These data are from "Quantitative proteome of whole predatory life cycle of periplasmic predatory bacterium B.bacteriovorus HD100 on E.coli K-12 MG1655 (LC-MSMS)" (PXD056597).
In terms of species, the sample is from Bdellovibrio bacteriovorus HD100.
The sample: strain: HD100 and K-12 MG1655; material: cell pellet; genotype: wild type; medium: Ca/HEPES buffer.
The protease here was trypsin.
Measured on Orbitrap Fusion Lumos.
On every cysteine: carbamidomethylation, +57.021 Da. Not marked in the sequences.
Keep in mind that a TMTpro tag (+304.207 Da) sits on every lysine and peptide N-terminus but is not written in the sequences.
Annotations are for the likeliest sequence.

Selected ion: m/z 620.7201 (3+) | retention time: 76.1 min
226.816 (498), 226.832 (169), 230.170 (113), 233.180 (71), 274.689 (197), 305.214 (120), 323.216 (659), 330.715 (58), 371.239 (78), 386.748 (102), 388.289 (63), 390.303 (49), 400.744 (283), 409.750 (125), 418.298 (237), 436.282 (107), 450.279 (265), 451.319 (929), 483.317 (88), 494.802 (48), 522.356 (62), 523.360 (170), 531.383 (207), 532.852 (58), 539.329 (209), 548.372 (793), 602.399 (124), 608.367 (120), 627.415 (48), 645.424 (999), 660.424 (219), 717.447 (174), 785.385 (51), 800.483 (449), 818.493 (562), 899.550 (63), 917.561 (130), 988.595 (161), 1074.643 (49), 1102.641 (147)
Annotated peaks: 645.424 (y3), 451.319 (y1), 548.372 (y2), 323.216 (y3^2), 818.493 (b5), 800.483 (b5-H2O), 418.298 (b1), 660.424 (b3), 531.383 (b2), 274.689 (y2^2), 717.447 (b4), 988.595 (b7), 1102.641 (b8), 917.561 (b6), 305.214 (intact tag), 899.550 (b6-H2O), 1074.643 (a8), 390.303 (a1), 627.415 (y3-H2O)
Best hit: ILEGTVANLPPK [high, 99%]
Modified residues: only the fixed ones
Formula: C73[13C]14H148N16[15N]4O23
Monoisotopic mass: 1859.1377 Da
Precursor error: +0.4 ppm
Matched intensity: 68%
Bond coverage: 11 of 11
Protein: ATP-dependent Clp protease ATP-binding subunit ClpX (clpX, Q6MH12)
Position in protein: 214-225
Neutral mass: 1859.138 Da